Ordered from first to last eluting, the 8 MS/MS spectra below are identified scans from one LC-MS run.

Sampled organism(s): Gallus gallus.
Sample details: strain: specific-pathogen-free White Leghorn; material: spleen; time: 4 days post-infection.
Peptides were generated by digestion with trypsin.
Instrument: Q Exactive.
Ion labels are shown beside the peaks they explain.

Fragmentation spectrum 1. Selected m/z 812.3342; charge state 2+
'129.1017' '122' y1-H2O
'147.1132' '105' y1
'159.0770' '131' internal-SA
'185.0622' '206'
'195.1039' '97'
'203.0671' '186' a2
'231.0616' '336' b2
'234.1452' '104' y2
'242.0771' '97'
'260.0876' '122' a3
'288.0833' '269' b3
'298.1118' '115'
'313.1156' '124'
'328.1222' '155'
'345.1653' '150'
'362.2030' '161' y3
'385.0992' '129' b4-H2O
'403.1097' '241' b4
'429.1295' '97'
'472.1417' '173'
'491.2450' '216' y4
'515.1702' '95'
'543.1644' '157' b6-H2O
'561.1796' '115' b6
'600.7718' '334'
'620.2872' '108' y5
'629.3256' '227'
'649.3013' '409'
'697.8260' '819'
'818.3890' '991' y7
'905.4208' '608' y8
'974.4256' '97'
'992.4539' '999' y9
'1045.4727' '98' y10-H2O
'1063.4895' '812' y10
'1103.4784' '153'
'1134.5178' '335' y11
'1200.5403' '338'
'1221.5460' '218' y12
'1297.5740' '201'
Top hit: DDGDSAASSPTEEQSK
Confidence: 0.99
Bonds covered: 13 of 15 | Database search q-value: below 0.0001 | Protein match: MARCKS like 1 (MARCKSL1, Q5ZKS0) | Species: Gallus gallus

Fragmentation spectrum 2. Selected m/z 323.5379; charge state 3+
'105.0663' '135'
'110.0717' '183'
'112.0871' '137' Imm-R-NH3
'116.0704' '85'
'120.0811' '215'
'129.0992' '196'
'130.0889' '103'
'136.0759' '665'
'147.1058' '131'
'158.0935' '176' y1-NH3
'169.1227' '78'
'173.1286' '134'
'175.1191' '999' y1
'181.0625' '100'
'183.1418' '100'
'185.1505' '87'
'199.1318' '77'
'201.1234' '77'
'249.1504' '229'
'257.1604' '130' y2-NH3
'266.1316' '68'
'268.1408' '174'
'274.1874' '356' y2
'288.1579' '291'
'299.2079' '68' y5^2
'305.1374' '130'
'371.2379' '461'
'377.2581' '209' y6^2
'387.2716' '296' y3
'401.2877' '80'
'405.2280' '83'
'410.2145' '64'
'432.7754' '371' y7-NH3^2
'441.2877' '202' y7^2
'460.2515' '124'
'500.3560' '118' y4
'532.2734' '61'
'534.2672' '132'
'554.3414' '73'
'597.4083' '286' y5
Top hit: SQRPLLVR
Confidence: 0.99
Bonds covered: 7 of 7 | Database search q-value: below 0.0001 | Protein match: Large ribosomal subunit protein eL28 (RCJMB04_34p20, Q5F346) | Species: Gallus gallus

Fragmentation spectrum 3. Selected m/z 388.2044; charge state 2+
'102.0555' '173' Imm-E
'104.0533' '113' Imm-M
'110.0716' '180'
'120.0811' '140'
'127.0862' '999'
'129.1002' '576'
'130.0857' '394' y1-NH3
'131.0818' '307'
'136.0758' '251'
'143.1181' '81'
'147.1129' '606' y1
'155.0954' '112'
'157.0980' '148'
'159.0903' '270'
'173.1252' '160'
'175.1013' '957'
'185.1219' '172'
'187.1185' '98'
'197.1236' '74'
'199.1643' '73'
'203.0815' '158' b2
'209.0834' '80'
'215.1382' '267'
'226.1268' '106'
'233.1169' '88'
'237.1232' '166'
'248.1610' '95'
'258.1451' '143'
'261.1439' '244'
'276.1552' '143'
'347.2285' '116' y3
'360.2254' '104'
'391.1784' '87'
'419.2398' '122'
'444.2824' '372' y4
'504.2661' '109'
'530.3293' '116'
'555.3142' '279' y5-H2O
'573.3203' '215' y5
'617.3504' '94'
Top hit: AMEPSIK
Confidence: 0.98
Bonds covered: 4 of 6 | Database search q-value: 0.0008

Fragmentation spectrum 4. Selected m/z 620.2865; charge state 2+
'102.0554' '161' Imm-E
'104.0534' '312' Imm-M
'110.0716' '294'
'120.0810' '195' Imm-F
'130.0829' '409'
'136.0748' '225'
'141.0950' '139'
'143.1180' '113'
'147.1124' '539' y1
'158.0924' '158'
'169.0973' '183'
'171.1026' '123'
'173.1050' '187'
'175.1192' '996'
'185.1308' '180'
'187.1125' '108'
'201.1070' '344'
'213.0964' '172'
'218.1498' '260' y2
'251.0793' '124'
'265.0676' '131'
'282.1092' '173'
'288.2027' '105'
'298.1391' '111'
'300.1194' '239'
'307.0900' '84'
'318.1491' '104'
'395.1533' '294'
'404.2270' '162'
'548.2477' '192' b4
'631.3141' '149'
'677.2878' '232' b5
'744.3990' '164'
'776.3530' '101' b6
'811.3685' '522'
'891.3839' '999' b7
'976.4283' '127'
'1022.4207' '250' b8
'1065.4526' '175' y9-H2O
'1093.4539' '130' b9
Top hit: REFDEVDMAK
Confidence: 0.99
Bonds covered: 6 of 9 | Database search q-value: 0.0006

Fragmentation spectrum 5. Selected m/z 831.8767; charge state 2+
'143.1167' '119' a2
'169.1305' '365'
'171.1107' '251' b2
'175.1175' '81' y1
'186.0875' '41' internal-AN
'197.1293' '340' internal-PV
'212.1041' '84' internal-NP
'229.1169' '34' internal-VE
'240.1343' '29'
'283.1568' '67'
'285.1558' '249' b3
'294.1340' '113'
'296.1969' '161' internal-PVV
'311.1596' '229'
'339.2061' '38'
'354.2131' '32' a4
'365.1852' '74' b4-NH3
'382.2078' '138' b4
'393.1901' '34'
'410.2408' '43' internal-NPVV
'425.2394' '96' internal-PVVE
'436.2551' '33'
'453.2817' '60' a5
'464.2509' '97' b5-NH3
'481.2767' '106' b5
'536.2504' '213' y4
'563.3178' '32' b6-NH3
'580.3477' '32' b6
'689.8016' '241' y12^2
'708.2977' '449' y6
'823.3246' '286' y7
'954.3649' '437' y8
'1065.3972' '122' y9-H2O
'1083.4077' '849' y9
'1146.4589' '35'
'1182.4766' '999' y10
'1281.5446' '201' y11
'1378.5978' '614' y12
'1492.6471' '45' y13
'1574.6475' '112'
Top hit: VANPVVEMDGDEMTR
Confidence: 0.99
Bonds covered: 10 of 14 | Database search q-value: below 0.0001

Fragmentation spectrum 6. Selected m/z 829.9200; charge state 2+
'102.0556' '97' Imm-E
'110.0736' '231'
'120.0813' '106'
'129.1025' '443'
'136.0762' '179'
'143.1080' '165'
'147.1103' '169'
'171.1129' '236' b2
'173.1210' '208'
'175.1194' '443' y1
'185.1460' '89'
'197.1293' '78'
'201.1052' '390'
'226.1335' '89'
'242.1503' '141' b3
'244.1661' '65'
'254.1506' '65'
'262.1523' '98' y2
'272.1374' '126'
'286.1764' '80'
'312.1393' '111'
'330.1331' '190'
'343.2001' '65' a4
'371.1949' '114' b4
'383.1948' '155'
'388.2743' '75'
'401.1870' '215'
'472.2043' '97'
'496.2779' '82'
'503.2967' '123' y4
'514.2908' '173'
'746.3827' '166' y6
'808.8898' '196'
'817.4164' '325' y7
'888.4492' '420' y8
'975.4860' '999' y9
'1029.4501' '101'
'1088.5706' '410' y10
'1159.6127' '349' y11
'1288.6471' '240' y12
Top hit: VAAEEALSAAQDQISR
Confidence: 0.99
Bonds covered: 12 of 15 | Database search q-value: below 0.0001 | Protein match: Golgin B1 (GOLGB1, A0A8V0XQ47) | Species: Gallus gallus

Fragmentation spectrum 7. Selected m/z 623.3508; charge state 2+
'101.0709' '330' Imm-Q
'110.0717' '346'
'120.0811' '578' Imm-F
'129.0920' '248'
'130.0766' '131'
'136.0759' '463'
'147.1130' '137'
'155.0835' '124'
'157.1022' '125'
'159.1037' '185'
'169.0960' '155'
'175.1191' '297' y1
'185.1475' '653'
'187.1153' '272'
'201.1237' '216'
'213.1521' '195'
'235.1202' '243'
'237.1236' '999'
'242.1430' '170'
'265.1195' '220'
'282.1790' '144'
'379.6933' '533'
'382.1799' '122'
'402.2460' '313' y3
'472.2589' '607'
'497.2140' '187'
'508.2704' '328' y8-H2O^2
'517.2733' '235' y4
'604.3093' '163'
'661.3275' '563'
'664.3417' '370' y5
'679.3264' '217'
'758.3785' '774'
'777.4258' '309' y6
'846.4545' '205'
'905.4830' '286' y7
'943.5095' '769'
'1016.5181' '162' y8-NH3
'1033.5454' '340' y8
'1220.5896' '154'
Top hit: VIQQLFDNLR
Confidence: 0.99
Bonds covered: 7 of 9 | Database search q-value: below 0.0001

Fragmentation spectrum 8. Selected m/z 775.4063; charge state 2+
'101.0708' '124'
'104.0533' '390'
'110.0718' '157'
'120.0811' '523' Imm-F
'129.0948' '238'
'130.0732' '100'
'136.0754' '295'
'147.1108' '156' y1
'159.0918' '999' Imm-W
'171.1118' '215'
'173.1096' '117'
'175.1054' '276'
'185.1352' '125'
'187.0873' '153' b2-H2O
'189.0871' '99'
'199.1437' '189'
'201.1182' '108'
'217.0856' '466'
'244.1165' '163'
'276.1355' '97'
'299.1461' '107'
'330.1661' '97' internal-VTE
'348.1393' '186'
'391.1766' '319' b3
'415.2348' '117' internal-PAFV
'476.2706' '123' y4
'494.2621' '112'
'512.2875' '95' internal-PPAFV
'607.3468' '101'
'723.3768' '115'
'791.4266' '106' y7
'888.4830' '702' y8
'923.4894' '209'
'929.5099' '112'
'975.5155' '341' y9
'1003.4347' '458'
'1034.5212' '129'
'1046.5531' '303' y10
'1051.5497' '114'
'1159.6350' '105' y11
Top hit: FGWLASPPAFVTEK
Confidence: 0.99
Bonds covered: 7 of 13 | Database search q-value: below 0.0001 | Protein match: 1,4-alpha-glucan branching enzyme (GBE1, A0A8V0XZG0) | Species: Gallus gallus